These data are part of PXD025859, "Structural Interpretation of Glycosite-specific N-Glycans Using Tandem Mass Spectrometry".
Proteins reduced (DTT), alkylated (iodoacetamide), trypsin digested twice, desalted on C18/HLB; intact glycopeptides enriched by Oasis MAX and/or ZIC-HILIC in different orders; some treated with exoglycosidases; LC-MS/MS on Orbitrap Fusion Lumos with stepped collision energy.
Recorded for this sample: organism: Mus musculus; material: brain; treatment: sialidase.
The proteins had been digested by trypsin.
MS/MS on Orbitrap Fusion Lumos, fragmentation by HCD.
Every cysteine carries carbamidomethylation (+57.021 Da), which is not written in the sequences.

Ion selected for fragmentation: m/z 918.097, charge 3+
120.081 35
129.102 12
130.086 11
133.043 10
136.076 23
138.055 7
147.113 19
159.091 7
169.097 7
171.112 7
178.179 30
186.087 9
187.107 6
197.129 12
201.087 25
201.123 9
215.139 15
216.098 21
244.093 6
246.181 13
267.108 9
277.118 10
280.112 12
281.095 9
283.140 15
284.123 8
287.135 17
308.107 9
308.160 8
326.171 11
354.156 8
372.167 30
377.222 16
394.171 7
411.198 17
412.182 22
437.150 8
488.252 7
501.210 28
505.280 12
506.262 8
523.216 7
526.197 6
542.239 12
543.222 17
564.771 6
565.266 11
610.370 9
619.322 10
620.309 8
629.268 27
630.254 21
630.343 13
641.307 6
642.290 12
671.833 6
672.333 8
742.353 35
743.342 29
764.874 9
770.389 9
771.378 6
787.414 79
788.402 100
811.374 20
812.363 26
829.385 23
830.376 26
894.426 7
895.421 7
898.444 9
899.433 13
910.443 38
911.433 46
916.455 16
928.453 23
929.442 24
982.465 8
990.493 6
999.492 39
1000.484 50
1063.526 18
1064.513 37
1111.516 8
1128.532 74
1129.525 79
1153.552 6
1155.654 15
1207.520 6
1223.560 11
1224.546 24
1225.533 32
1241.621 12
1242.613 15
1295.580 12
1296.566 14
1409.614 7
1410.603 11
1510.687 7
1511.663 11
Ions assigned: 147.113 is y1 | 246.181 is y2 | 377.222 is y3 | 505.280 is y4 | 620.309 is y5 | 788.402 is y7 | 1064.513 is y9 | 1224.546 is y10 | 1295.580 is y11 | 1410.603 is y12 | 1511.663 is y13 | 372.167 is b3 | 501.210 is b4 | 629.268 is b5 | 742.353 is b6 | 829.385 is b7 | 928.453 is b8 | 999.492 is b9 | 1128.532 is b10 | 564.771 is b10 2+ | 1241.621 is b11 | 671.833 is b12 2+ | 764.874 is b14 2+ | 129.102 is y1-H2O | 130.086 is y1-NH3 | 488.252 is y4-NH3 | 771.378 is y7-NH3 | 899.433 is y8-H2O | 1207.520 is y10-NH3 | 354.156 is b3-H2O | 811.374 is b7-H2O | 812.363 is b7-NH3 | 910.443 is b8-H2O | 911.433 is b8-NH3 | 982.465 is b9-NH3 | 1111.516 is b10-NH3 | 169.097 is PA internal | 171.112 is VA internal | 187.107 is SV internal | 197.129 is IT-H2O internal | 201.087 is AE internal | 201.123 is LS internal | 215.139 is IT internal | 216.098 is N(deam)Q-CO internal | 244.093 is N(deam)Q internal | 267.108 is HE internal | 277.118 is FE internal | 280.112 is CF-CO internal | 284.123 is PAN(deam) internal | 308.107 is CF internal | 412.182 is PAN(deam)Q internal | 437.150 is CFE internal | 543.222 is PAN(deam)QM internal | 642.290 is PAN(deam)QMV internal | 120.081 is Imm-F | 133.043 is Imm-C(cam) | 136.076 is Imm-Y | 672.333 is b12 2+ isotope | 1129.525 is b10 isotope | 1242.613 is b11 isotope
Rank 1: AYHEQLSVAEITN(deam)ACFEPAN(deam)QMVK 0.40; or AYHEQLSVAEITN(deam)ACFEPANQ(deam)MVK 0.35